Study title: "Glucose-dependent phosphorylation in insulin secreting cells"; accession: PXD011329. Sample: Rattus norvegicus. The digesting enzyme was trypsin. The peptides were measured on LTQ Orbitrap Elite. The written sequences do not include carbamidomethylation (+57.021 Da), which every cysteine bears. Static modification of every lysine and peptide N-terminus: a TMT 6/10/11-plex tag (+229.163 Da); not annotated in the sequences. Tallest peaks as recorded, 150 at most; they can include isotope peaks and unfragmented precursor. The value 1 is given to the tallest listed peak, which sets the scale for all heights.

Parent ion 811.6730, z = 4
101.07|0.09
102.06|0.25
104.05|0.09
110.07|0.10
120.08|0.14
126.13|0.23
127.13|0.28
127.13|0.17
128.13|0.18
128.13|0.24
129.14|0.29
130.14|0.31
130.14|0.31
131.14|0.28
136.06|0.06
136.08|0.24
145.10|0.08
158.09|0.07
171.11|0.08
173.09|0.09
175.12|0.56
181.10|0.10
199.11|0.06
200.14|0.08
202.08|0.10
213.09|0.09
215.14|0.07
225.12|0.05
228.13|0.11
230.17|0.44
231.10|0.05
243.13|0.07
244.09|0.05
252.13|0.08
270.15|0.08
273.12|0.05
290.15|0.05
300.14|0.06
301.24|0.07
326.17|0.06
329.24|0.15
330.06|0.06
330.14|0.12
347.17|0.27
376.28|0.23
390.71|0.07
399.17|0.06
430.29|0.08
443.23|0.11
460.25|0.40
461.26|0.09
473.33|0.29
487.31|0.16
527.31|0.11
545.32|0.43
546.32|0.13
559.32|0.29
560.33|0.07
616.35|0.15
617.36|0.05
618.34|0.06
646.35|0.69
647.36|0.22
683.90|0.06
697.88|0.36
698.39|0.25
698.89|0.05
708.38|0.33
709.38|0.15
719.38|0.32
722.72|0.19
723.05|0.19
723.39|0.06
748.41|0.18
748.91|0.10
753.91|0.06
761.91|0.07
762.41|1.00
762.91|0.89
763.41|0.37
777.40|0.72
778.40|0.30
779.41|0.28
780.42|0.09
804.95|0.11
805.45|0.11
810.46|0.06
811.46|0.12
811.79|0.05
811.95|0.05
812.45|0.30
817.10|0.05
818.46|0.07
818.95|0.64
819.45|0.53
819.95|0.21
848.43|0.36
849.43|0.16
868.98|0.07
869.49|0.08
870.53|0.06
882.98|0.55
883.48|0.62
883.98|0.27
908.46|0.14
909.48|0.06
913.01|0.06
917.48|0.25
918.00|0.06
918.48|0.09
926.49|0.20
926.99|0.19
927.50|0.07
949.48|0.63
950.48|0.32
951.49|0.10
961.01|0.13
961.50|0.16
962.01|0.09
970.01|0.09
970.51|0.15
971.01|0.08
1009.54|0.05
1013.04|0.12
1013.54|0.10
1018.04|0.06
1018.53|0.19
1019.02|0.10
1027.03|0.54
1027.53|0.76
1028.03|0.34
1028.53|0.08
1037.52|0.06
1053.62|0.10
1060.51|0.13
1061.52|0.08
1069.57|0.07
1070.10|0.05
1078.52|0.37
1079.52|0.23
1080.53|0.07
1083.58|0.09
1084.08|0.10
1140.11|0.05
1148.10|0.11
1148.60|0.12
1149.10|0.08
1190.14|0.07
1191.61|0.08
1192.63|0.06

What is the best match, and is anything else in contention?
VTDYAEEKEIQSSNLETAMSVIGDR
Confidence: confident, 99%
Other possibilities: -

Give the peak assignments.
101.07 Q immonium, 102.06 E immonium, 104.05 M immonium, 126.13 reporter, 127.13 reporter, 127.13 reporter, 128.13 reporter, 128.13 reporter, 129.14 reporter, 130.14 reporter, 130.14 reporter, 131.14 reporter, 136.08 Y immonium, 145.10 internal TA-CO, 158.09 y1-NH3, 171.11 internal IG, 173.09 internal TA, 175.12 y1, 200.14 internal NL-CO, 202.08 internal SN, 213.09 internal ET-H2O, 215.14 internal EI-CO, 225.12 internal EI-H2O, 228.13 internal NL, 230.17 intact tag, 231.10 internal ET, 243.13 internal EI, 273.12 y2-NH3, 290.15 y2, 301.24 a1, 329.24 b1, 330.14 y3-NH3, 347.17 y3, 430.29 b2, 443.23 y4-NH3, 460.25 y4, 461.26 y4+i, 487.31 internal EK, 545.32 b3, 546.32 b3+i, 559.32 y5, 560.33 y5+i, 616.35 internal EEK, 617.36 internal EEK+i, 646.35 y6, 647.36 y6+i, 697.88 b8^2, 698.39 b8^2+i, 698.89 b8^2+2i, 708.38 b4, 709.38 b4+i, 762.41 b9^2, 762.91 b9^2+i, 763.41 b9^2+2i, 777.40 y7, 778.40 y7+i, 779.41 b5, 780.42 b5+i, 818.95 b10^2, 819.45 b10^2+i, 819.95 b10^2+2i, 848.43 y8, 849.43 y8+i, 882.98 b11^2, 883.48 b11^2+i, 883.98 b11^2+2i, 908.46 b6, 917.48 b12-H2O^2, 926.49 b12^2, 926.99 b12^2+i, 927.50 b12^2+2i, 949.48 y9, 950.48 y9+i, 951.49 y9+2i, 961.01 b13-H2O^2, 961.50 b13-H2O^2+i, 962.01 b13-H2O^2+2i, 970.01 b13^2, 970.51 b13^2+i, 971.01 b13^2+2i, 1018.53 b14-NH3^2, 1019.02 b14-NH3^2+i, 1027.03 b14^2, 1027.53 b14^2+i, 1028.03 b14^2+2i, 1028.53 b14^2+3i, 1060.51 y10-H2O, 1061.52 y10-H2O+i, 1078.52 y10, 1079.52 y10+i, 1080.53 y10+2i, 1083.58 b15^2, 1084.08 b15^2+i, 1148.10 b16^2, 1148.60 b16^2+i, 1149.10 b16^2+2i, 1191.61 y11

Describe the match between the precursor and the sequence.
Compared with the calculated m/z (811.6668), the error amounts to +7.6 ppm.